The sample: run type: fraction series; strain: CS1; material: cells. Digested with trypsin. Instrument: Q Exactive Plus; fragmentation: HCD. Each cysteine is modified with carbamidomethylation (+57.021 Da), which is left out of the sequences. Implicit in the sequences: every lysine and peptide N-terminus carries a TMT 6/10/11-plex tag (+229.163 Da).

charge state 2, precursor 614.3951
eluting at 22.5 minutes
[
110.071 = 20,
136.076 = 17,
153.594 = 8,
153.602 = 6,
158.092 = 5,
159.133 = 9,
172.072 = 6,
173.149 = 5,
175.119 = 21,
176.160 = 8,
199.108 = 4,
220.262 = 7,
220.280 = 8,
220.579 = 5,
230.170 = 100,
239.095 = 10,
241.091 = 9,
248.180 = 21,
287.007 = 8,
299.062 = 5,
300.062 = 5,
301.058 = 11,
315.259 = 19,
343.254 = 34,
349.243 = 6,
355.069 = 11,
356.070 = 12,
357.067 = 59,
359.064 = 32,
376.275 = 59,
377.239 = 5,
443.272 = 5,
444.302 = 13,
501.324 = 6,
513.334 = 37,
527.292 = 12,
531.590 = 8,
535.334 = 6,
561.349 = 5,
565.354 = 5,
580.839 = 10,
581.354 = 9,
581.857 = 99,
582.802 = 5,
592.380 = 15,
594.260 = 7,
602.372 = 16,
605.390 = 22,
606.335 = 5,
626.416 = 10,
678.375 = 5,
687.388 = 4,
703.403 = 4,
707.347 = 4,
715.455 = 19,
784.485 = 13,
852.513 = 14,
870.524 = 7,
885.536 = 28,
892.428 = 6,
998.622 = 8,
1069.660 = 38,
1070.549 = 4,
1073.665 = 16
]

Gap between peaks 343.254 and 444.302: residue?
Delta = 101.048; match: threonine (T) (residue mass 101.048).

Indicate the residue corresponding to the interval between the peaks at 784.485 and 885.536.
A difference of 101.051 is observed; it matches threonine (T), residue mass 101.048.

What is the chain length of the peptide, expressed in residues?
Residue count: 7.

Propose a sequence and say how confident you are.
1) LTGTIHK [99%]

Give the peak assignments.
110.071 → imm H
230.170 → cleaved tag
315.259 → a1
343.254 → b1
376.275 → y1
443.272 → y6^2
444.302 → b2
501.324 → b3
513.334 → y2
602.372 → b4
605.390 → precursor-H2O^2
626.416 → y3
715.455 → b5
784.485 → y5
852.513 → b6
885.536 → y6

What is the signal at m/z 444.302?
m/z 444.302 is b2: the first 2 residues (LT), charge 1+.